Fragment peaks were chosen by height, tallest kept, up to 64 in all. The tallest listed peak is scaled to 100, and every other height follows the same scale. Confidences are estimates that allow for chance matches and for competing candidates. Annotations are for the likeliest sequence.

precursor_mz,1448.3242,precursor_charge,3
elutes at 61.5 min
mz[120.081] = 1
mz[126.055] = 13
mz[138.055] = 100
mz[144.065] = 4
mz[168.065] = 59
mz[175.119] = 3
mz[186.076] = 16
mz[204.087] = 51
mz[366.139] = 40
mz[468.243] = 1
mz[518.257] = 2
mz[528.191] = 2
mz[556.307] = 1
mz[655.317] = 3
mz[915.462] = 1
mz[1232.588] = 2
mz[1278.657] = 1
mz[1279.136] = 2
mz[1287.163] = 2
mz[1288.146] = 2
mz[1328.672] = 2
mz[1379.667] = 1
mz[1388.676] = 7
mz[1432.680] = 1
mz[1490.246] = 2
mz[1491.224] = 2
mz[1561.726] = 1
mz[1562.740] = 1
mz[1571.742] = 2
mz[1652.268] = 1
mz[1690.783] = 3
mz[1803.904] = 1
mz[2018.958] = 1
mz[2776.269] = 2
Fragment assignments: 175.119 y1 +R; 518.257 y4 +DID; 655.317 y5 +H; 915.462 y7 +FI; 1232.588 y10 +TSE; 1432.680 y12 +SL; 1561.726 y13 +E; 1690.783 y14 +E; 1803.904 y15 +I; 556.307 b5; 1328.672 y11-NH3; 138.055 oxonium HexNAc fragment; 144.065 oxonium HexNAc fragment; 168.065 oxonium HexNAc-2H2O; 186.076 oxonium HexNAc-H2O; 204.087 oxonium HexNAc; 366.139 oxonium HexHexNAc; 528.191 oxonium Hex2HexNAc; 1287.163 Y0^2+; 1388.676 Y1^2+; 1490.246 Y2^2+; 1652.268 Y4^2+; 120.081 imm(F); 1562.740 y13 13C
Peptide: VTQNLTLIEESLTSEFIHDIDR carrying about 1769 Da of N-glycan of unsettled composition, taking the precursor as the M+1 isotope peak (prob. 0.90)
Neutral mass: 4341.951 Da

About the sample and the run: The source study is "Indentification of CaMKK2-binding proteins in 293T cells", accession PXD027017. organism=Homo sapiens. Sample details: strain: HEK293T; material: cells; genotype: overexpression of Flag-CaMKK2; treatment: pull-down with bait Flag-CaMKK2; extract: anti-Flag immunoprecipitate. Proteolytic enzyme: trypsin. Instrument: Q Exactive (fragmentation by HCD).